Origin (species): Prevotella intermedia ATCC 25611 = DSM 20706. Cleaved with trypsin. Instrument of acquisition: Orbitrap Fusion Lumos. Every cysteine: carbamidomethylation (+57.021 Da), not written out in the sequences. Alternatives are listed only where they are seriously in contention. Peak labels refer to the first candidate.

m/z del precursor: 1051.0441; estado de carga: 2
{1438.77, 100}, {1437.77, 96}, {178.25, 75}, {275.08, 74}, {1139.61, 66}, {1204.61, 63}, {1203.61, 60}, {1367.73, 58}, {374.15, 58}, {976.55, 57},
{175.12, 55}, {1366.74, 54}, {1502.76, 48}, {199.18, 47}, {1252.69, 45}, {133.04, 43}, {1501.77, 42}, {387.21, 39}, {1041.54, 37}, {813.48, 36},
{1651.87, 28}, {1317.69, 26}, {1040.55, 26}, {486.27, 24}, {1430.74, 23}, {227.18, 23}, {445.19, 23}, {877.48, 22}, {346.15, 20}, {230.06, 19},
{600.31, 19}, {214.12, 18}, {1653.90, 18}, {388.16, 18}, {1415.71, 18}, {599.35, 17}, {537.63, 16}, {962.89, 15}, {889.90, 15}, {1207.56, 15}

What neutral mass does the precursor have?
2100.074 Da, which is the difference m/z − 1.00728 multiplied by 2.

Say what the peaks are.
175.12 -> y1 +R, 877.48 -> y7, 1040.55 -> y8 +Y, 1203.61 -> y9 +Y, 1430.74 -> y11 +NL, 1501.77 -> y12 +A, 227.18 -> b2 +LI, 387.21 -> b3 +C, 600.31 -> b5 +NV, 486.27 -> y4-CH4SO, 599.35 -> y5-CH4SO, 813.48 -> y7-CH4SO, 976.55 -> y8-CH4SO, 1139.61 -> y9-CH4SO, 1252.69 -> y10-CH4SO, 1366.74 -> y11-CH4SO, 1437.77 -> y12-CH4SO, 199.18 -> a2, 374.15 -> CNV internal, 388.16 -> ICN internal, 445.19 -> CNVA internal, 133.04 -> imm(C(cam)), 1204.61 -> y9 isotope, 1367.73 -> y11-CH4SO isotope, 1438.77 -> y12-CH4SO isotope, 1502.76 -> y12 isotope

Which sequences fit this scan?
LICNVANLYYTLLM[+15.9949]LDR
How sure: 0.99

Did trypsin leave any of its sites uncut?
No missed cleavages.

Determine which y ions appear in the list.
y1, y7, y8, y9, y11 and y12.